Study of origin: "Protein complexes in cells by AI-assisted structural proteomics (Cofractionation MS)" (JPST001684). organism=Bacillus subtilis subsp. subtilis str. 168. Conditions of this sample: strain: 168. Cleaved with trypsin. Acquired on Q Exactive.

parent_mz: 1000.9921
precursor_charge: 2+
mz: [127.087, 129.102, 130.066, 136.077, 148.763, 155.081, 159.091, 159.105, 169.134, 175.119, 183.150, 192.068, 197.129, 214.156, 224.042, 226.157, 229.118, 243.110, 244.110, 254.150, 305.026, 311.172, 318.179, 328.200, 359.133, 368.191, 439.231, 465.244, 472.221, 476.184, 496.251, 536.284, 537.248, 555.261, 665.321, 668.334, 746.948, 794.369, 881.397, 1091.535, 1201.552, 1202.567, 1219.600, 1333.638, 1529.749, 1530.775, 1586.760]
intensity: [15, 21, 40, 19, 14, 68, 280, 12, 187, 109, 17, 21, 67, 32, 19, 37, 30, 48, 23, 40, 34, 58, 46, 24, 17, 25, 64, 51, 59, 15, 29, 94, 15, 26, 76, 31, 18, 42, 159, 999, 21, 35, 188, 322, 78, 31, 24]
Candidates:
1. IDWGPVNQPISEEAFE[+14.0157]R (highly likely, 90%)
Modifications: methylation on E16
Elemental formula: C90H133N23O29
Theoretical neutral mass: 1999.9640 Da
Explained intensity: 88%
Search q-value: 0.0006
From protein: Phosphoenolpyruvate carboxykinase (ATP) (pckA, P54418)
Protein positions: 73-89
Order not shown by the fragments: I1-D2, P5-V6, P9-I10
Ion assignments: {"127.09": "int GP-CO", "155.08": "int GP", "159.09": "immonium W", "169.13": "int PV-CO", "175.12": "y1", "197.13": "int PV", "229.12": "b2", "243.11": "int NQ", "244.11": "int WG", "254.15": "int GPV", "311.17": "int PVN", "318.18": "y2", "359.13": "int DWG", "368.19": "int GPVN", "439.23": "int PVNQ", "465.24": "y3", "472.22": "b4", "536.28": "y4", "665.32": "y5", "668.33": "b6", "794.37": "y6", "881.40": "y7", "1091.54": "y9", "1202.57": "y10-NH3", "1219.60": "y10", "1333.64": "y11", "1529.75": "y13", "1586.76": "y14"}